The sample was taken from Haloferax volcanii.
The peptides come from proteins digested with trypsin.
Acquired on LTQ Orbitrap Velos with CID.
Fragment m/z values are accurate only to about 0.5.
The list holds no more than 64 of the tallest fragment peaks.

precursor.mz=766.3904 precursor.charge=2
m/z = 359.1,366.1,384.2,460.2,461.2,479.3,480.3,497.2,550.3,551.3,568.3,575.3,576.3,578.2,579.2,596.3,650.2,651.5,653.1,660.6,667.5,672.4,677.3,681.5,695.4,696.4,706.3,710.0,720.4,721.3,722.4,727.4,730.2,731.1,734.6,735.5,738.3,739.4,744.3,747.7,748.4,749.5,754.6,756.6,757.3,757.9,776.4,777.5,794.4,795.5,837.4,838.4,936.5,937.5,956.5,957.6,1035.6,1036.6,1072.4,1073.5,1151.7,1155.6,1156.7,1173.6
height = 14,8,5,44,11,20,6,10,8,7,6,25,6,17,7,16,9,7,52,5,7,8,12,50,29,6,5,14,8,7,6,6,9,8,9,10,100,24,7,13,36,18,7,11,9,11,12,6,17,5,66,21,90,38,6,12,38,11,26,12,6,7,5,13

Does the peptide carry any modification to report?
No reportable modification.

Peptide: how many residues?
Number of residues: 15.

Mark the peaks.
  359.1 y_3+ +PSR
  460.2 y_4+ +T
  575.3 y_5+ +D
  738.3 y_6+ +Y
  837.4 y_7+ +V
  936.5 y_8+ +V
  1035.6 y_9+ +V
  653.1 y_12++ +PGD
  681.5 y_13++ +G
  710.0 y_14++ +G
  497.2 b_6+
  596.3 b_7+ +V
  695.4 b_8+ +V
  794.4 b_9+ +V
  957.6 b_10+ +Y
  1072.4 b_11+ +D
  1173.6 b_12+ +T
  720.4 y_6-H2O+
  479.3 b_6-H2O+
  578.2 b_7-H2O+
  677.3 b_8-H2O+
  776.4 b_9-H2O+
  1155.6 b_12-H2O+
  568.3 a_7+
  757.3 p-H2O++
  461.2 y_4+ isotope
  480.3 b_6-H2O+ isotope
  576.3 y_5+ isotope
  579.2 b_7-H2O+ isotope
  696.4 b_8+ isotope
  739.4 y_6+ isotope
  777.5 b_9-H2O+ isotope
  795.5 b_9+ isotope
  838.4 y_7+ isotope
  937.5 y_8+ isotope
  1036.6 y_9+ isotope
  1073.5 b_11+ isotope
  1156.7 b_12-H2O+ isotope

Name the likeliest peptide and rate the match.
LGGPGDVVVYDTPSR, probability 99%

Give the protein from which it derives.
Signal peptidase I (FQA18_12445, A0A558G999), residues 88 to 102; the same sequence is also encoded elsewhere (other genes: 2).

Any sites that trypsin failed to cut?
No site was missed.